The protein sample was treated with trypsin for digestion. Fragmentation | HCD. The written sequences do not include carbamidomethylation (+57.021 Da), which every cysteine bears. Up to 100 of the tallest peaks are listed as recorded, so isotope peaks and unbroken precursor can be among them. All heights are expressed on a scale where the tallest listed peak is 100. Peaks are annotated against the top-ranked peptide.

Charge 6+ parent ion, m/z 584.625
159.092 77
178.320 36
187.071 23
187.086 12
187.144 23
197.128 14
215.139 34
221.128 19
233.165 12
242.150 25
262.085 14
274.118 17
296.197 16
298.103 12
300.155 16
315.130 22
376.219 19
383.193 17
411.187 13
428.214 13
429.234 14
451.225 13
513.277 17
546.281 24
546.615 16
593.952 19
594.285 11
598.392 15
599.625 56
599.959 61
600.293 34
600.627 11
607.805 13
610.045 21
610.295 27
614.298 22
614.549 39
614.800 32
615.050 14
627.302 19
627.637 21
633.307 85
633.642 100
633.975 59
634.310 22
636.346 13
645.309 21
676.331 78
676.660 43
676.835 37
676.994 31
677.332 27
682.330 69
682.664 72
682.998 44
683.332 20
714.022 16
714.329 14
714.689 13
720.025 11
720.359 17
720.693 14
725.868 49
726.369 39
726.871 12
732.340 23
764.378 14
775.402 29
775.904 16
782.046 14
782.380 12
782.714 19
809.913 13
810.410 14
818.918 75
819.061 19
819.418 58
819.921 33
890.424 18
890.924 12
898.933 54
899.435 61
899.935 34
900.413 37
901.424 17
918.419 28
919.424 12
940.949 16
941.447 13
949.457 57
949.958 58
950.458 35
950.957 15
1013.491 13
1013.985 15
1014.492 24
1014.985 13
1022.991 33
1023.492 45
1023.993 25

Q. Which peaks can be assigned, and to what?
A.
633.642: y16^3 isotope
633.307: y16^3
676.331: y11^2
159.092: imm(W)
818.918: y14^2
682.664: y17^3 isotope
682.330: y17^3
599.959: y15^3 isotope
899.435: y15^2 isotope
633.975: y16^3 2nd isotope
819.418: y14^2 isotope
949.958: y16^2 isotope
949.457: y16^2
599.625: y15^3
898.933: y15^2
725.868: y12^2
1023.492: y17^2 isotope
682.998: y17^3 2nd isotope
726.369: y12^2 isotope
900.413: b8-18
676.835: y11^2 isotope
950.458: y16^2 2nd isotope
899.935: y15^2 2nd isotope
215.139: b2
600.293: y15^3 2nd isotope
1022.991: y17^2
819.921: y14^2 2nd isotope
775.402: y13^2
918.419: b8
677.332: y11^2 2nd isotope
242.150: internal LQ
1023.993: y17^2 2nd isotope
546.281: y14^3
187.071: internal GE
732.340: b7
187.144: a2
634.310: y16^3 3rd isotope
315.130: internal QGE
645.309: b6
683.332: y17^3 3rd isotope
627.302: b6-18
782.714: y20^3 2nd isotope
376.219: y3
890.424: y15-17^2
274.118: internal SW
720.359: y18^3 isotope
901.424: b8-18 isotope
513.277: y4
296.197: b3-18
546.615: y14^3 isotope
940.949: y16-17^2
300.155: internal GEI
775.904: y13^2 isotope
950.957: y16^2 3rd isotope
714.329: b7-18
197.128: b2-18
810.410: y14-18^2 isotope
764.378: y6
720.693: y18^3 2nd isotope
782.046: y20^3
429.234: b4
262.085: internal TC
809.913: y14-18^2
451.225: y7^2
1013.491: b9-18
607.805: y10^2
941.447: y16-17^2 isotope
428.214: internal LQGE
919.424: b8 isotope
726.871: y12^2 2nd isotope
782.380: y20^3 isotope
890.924: y15-17^2 isotope
600.627: y15^3 3rd isotope
720.025: y18^3

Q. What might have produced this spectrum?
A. LTVDTDSWLQGEIFTCSVVHEALHNHHTQK
Match probability: 0.90
Lower-ranked matches: none found

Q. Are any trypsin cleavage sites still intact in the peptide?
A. Missed sites: 0.

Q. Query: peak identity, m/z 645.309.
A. m/z 645.309, ion b6, the first 6 residues (LTVDTD), charge 1+.

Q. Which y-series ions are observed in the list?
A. y3, y4, y6, y7, y10, y11, y12, y13, y14, y15, y16, y17, y18 and y20.

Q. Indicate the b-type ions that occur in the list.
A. b2, b4, b6, b7 and b8.